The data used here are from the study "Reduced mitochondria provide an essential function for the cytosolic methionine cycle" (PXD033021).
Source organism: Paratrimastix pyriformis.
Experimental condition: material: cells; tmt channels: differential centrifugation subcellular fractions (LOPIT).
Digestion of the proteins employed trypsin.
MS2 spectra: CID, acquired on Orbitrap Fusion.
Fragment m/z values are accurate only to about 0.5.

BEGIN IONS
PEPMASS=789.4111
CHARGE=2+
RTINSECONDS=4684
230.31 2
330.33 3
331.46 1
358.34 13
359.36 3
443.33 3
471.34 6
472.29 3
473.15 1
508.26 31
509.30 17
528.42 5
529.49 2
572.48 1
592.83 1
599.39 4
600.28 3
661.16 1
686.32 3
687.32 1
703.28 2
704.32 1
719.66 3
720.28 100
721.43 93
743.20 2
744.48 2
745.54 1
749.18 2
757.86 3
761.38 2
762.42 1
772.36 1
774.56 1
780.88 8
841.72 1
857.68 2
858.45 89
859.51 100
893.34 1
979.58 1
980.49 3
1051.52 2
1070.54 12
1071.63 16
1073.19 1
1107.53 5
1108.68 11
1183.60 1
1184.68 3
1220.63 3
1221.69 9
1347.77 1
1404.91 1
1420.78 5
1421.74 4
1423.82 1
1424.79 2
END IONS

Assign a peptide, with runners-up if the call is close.
[TMT6plex]-QIGASGDPDLYGR (confident, 99%)

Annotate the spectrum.
330.33 -> a1; 358.34 -> b1; 359.36 -> b1+i; 443.33 -> a2; 471.34 -> b2; 508.26 -> y4; 528.42 -> b3; 529.49 -> b3+i; 599.39 -> b4; 686.32 -> b5; 687.32 -> b5+i; 703.28 -> y6-NH3; 720.28 -> y6; 858.45 -> b7; 1070.54 -> b9; 1107.53 -> y11; 1183.60 -> b10; 1220.63 -> y12